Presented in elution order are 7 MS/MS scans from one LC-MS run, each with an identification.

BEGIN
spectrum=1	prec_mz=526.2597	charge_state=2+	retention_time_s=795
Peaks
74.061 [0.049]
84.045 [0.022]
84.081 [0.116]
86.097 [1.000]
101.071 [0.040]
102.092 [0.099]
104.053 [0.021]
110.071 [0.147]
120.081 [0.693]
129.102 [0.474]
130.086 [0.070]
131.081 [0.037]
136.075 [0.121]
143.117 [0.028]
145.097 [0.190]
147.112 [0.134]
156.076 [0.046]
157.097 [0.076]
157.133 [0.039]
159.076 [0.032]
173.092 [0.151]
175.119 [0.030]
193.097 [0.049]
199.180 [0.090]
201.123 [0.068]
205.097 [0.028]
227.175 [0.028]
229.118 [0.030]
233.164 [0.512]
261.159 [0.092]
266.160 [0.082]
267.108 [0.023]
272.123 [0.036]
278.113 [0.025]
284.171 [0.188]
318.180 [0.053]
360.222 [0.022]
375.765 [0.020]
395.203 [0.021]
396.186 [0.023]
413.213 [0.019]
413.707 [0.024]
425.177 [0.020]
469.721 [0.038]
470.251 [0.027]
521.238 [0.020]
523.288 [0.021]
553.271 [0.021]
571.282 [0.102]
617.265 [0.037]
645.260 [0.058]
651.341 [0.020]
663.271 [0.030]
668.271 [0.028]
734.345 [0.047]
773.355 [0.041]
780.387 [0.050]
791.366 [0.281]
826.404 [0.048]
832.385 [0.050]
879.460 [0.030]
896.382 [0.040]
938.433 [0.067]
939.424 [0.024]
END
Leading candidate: LFGYGTEHK, probable
Assigned peaks: {"imm(T)": 74.061, "imm(E-H2O)": 84.045, "imm(K-NH3)": 84.081, "imm(L/I)": 86.097, "imm(H)": 110.071, "imm(F)": 120.081, "y1-H2O": 129.102, "y1-NH3": 130.086, "internal-GT-CO": 131.081, "imm(Y)": 136.075, "y1": 147.112, "internal-GT": 159.076, "internal-FG": 205.097, "a2": 233.164, "b2": 261.159, "y2-H2O": 266.160, "internal-EH": 267.108, "internal-GYG": 278.113, "y2": 284.171, "b3": 318.180, "y3-H2O": 395.203, "y7^2+": 396.186, "y3": 413.213, "internal-GTEH": 425.177, "y8^2+": 469.721, "y5-H2O": 553.271, "y5": 571.282, "y6": 734.345, "y7-H2O": 773.355, "y7": 791.366, "y8": 938.433}

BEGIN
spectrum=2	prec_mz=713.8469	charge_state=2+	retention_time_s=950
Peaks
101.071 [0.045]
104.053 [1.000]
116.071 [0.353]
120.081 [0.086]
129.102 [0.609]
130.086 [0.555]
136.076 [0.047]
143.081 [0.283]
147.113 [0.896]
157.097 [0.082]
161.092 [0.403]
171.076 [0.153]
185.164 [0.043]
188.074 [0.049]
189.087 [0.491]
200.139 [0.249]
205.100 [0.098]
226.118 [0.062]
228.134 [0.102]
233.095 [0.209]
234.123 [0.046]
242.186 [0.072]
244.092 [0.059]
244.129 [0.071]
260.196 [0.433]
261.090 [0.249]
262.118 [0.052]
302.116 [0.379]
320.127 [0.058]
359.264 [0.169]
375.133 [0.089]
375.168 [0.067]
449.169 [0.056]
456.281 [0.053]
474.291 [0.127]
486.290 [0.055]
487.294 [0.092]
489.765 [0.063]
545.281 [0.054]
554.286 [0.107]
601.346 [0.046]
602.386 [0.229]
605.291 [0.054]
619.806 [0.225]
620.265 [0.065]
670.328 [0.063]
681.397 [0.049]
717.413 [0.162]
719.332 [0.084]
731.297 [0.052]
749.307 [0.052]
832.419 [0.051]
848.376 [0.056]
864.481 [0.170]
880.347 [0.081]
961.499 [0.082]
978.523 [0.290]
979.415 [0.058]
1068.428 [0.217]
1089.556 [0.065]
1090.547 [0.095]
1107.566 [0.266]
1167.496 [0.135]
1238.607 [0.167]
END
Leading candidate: STMENFDKDVLK, secure
Assigned peaks: {"imm(M)": 104.053, "imm(F)": 120.081, "y1-H2O": 129.102, "y1-NH3": 130.086, "y1": 147.113, "a2": 161.092, "b2-H2O": 171.076, "b2": 189.087, "internal-TM-CO": 205.100, "internal-TM": 233.095, "internal-NF-CO": 234.123, "y2-H2O": 242.186, "internal-EN": 244.092, "internal-DK": 244.129, "y2": 260.196, "internal-ME": 261.090, "internal-NF": 262.118, "b3-H2O": 302.116, "b3": 320.127, "y3": 359.264, "internal-MEN": 375.133, "b4": 449.169, "y4-H2O": 456.281, "y4": 474.291, "y8^2+": 489.765, "y9-H2O^2+": 545.281, "y9^2+": 554.286, "y5": 602.386, "y10^2+": 619.806, "y11^2+": 670.328, "y6": 717.413, "y7": 864.481, "y8-NH3": 961.499, "y8": 978.523, "b9": 1068.428, "y9-H2O": 1089.556, "y9-NH3": 1090.547, "y9": 1107.566, "b10": 1167.496, "y10": 1238.607}

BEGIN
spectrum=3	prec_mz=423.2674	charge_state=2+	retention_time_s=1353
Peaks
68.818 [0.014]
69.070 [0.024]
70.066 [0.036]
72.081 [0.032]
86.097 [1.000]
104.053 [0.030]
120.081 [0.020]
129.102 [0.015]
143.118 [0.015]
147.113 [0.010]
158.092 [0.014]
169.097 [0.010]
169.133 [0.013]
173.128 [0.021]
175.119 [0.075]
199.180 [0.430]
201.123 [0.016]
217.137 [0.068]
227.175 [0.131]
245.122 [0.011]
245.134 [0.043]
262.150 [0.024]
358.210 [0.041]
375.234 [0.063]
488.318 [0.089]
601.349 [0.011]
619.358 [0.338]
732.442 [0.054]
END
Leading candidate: IIMILSR, secure
Assigned peaks: {"imm(L/I)": 86.097, "imm(M)": 104.053, "y1-NH3": 158.092, "internal-LS-CO": 173.128, "y1": 175.119, "a2": 199.180, "internal-LS": 201.123, "internal-IM-CO": 217.137, "b2": 227.175, "y2-NH3": 245.122, "internal-IM": 245.134, "y2": 262.150, "y3": 375.234, "y4": 488.318, "y5-H2O": 601.349, "y5": 619.358, "y6": 732.442}

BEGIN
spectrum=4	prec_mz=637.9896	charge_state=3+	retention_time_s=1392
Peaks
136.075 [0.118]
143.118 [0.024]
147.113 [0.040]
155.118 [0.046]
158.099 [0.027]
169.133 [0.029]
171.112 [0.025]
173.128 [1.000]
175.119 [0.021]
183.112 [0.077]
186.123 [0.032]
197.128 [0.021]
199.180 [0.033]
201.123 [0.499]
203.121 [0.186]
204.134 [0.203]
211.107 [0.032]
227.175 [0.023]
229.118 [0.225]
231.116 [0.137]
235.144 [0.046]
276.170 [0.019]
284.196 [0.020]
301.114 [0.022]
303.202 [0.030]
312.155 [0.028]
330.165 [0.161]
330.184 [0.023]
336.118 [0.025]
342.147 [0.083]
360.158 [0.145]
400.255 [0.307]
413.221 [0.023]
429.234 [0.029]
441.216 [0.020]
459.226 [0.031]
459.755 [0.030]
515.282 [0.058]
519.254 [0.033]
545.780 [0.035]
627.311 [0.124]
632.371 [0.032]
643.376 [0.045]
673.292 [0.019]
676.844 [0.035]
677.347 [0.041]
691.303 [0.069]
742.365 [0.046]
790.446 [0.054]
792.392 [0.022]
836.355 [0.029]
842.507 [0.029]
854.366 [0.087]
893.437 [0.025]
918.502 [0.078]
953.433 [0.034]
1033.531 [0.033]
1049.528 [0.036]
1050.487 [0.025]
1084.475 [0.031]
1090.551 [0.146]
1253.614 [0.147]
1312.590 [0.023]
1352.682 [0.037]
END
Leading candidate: TVEVMVYGDGAFKDPVGK, secure
Assigned peaks: {"imm(Y)": 136.075, "y1": 147.113, "internal-PV-CO": 169.133, "a2": 173.128, "b2-H2O": 183.112, "y2-H2O": 186.123, "internal-PV": 197.128, "b2": 201.123, "internal-VM-CO": 203.121, "y2": 204.134, "internal-VE-H2O": 211.107, "internal-VE": 229.118, "internal-VM": 231.116, "internal-FK": 276.170, "internal-GDGA": 301.114, "y3": 303.202, "b3-H2O": 312.155, "b3": 330.165, "internal-VMV": 330.184, "internal-YGD": 336.118, "internal-EVM-H2O": 342.147, "internal-EVM": 360.158, "y4": 400.255, "b4": 429.234, "internal-VEVM": 459.226, "y9^2+": 459.755, "y5": 515.282, "y11^2+": 545.780, "y12^2+": 627.311, "y6": 643.376, "y13^2+": 676.844, "y13^2+ isotope": 677.347, "y14^2+": 742.365, "y7": 790.446, "y9": 918.502, "y10": 1033.531, "y11": 1090.551, "y12": 1253.614, "y13": 1352.682}

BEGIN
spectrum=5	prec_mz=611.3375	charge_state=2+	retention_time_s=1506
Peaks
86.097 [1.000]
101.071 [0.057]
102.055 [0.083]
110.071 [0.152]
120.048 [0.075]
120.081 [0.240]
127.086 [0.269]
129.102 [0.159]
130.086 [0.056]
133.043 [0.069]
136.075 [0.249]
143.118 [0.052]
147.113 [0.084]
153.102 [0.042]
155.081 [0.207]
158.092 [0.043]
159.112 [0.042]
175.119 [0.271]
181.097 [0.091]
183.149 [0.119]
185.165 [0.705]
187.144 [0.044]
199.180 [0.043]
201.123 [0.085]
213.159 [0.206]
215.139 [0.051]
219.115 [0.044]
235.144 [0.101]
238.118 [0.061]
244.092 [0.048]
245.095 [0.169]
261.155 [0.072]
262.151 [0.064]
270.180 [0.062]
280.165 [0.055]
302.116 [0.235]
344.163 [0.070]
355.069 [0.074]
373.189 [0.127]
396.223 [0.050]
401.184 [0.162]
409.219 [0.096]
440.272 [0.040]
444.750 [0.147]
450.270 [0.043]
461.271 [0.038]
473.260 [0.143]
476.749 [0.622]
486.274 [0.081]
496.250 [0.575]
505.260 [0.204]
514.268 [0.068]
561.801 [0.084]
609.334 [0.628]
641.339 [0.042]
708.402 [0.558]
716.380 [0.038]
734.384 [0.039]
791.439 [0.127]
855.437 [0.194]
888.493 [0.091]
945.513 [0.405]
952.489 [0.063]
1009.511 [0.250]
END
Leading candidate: VLGPM[+15.9949]VISFSR, secure
Assigned peaks: {"imm(L/I)": 86.097, "imm(F)": 120.081, "internal-GP-CO": 127.086, "internal-GP": 155.081, "y1-NH3": 158.092, "y1": 175.119, "a2": 185.165, "internal-IS": 201.123, "b2": 213.159, "internal-PM[+15.9949]": 245.095, "y2": 262.151, "b3": 270.180, "internal-GPM[+15.9949]": 302.116, "internal-PM[+15.9949]V": 344.163, "internal-GPM[+15.9949]V": 401.184, "y3": 409.219, "y8-CH4SO^2+": 444.750, "b5-CH4SO": 450.270, "y9-CH4SO^2+": 473.260, "y8^2+": 476.749, "a5": 486.274, "y4": 496.250, "y9^2+": 505.260, "b5": 514.268, "y10^2+": 561.801, "y5": 609.334, "y6": 708.402, "y7-CH4SO": 791.439, "y7": 855.437, "y8-CH4SO": 888.493, "y9-CH4SO": 945.513, "y8": 952.489, "y9": 1009.511}

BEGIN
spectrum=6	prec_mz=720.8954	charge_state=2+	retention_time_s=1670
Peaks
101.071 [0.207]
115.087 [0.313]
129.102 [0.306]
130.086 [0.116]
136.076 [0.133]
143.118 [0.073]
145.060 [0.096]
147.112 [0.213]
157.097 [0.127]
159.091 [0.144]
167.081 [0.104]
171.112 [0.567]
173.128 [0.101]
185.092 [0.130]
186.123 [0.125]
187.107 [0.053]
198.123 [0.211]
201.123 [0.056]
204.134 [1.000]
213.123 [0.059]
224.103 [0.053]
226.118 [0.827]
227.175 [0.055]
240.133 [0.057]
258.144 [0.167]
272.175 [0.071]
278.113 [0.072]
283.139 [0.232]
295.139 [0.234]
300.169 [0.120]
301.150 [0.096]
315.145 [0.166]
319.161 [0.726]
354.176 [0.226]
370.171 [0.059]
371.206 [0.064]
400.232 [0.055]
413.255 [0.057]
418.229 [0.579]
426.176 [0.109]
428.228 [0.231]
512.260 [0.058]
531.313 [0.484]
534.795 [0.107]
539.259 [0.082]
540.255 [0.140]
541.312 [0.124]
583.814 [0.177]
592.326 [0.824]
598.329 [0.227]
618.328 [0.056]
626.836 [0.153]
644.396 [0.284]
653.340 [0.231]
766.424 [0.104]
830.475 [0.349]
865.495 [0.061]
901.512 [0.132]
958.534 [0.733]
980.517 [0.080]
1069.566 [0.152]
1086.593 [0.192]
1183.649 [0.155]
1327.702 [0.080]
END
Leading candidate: IGSPQGAWIIVDGK, secure
Assigned peaks: {"imm(Q)": 101.071, "y1-H2O": 129.102, "y1-NH3": 130.086, "a2": 143.118, "internal-GS": 145.060, "y1": 147.112, "internal-SP-CO": 157.097, "imm(W)": 159.091, "internal-SP-H2O": 167.081, "b2": 171.112, "internal-SP": 185.092, "y2-H2O": 186.123, "y2-NH3": 187.107, "internal-PQ-CO": 198.123, "y2": 204.134, "internal-PQ": 226.118, "internal-II": 227.175, "b3-H2O": 240.133, "b3": 258.144, "internal-WI-CO": 272.175, "internal-PQG": 283.139, "internal-WI": 300.169, "y3-H2O": 301.150, "internal-GAW": 315.145, "y3": 319.161, "internal-PQGA": 354.176, "internal-GSPQ": 370.171, "internal-AWI": 371.206, "internal-WII": 413.255, "y4": 418.229, "internal-GAWI": 428.228, "y5": 531.313, "y10-H2O^2+": 534.795, "internal-PQGAW": 540.255, "y11-NH3^2+": 583.814, "y11^2+": 592.326, "y12-H2O^2+": 626.836, "y6": 644.396, "internal-PQGAWI": 653.340, "y7": 830.475, "y8": 901.512, "y9": 958.534, "y10-NH3": 1069.566, "y10": 1086.593, "y11": 1183.649, "y13": 1327.702}

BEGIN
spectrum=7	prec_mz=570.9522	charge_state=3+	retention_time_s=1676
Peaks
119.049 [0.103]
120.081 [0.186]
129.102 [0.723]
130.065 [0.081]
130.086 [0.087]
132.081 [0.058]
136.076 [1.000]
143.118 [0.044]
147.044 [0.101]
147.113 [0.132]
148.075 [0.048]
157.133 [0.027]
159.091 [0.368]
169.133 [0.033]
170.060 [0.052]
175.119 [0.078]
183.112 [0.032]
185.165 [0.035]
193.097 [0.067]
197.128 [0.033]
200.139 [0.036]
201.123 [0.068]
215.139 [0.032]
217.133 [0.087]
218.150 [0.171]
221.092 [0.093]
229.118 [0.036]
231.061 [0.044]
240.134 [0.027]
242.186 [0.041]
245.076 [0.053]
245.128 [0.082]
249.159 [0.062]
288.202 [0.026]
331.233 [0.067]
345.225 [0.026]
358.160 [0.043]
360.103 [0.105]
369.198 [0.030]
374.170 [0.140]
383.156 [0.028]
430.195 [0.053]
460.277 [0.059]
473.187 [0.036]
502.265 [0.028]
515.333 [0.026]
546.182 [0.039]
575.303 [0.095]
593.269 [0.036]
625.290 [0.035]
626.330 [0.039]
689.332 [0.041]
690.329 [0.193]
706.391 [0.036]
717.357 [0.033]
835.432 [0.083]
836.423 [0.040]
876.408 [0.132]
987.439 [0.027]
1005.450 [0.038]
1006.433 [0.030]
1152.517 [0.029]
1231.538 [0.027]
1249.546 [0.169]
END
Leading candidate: YGLKPFEWDDEIAK, secure
Assigned peaks: {"imm(F)": 120.081, "y1-H2O": 129.102, "y1-NH3": 130.086, "imm(Y)": 136.076, "y1": 147.113, "imm(W)": 159.091, "a2": 193.097, "y2-H2O": 200.139, "y2-NH3": 201.123, "internal-PF-CO": 217.133, "y2": 218.150, "b2": 221.092, "internal-DD": 231.061, "internal-LK": 242.186, "internal-DE": 245.076, "internal-PF": 245.128, "y3": 331.233, "internal-DEI": 358.160, "internal-DDE": 360.103, "internal-PFE": 374.170, "y7-NH3^2+": 430.195, "y4": 460.277, "internal-DDEI": 473.187, "internal-KPFE": 502.265, "internal-EWDD": 546.182, "y5": 575.303, "y10^2+": 625.290, "y11^2+": 689.332, "y6": 690.329, "b6": 706.391, "b7": 835.432, "y7": 876.408, "y8-H2O": 987.439, "y8": 1005.450, "y9": 1152.517}

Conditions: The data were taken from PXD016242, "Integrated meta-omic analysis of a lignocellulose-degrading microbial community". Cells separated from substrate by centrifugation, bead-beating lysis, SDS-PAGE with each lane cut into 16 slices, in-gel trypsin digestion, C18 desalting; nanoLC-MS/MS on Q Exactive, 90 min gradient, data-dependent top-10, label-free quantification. Enzyme: trypsin. Instrument: Q Exactive; fragmentation: HCD.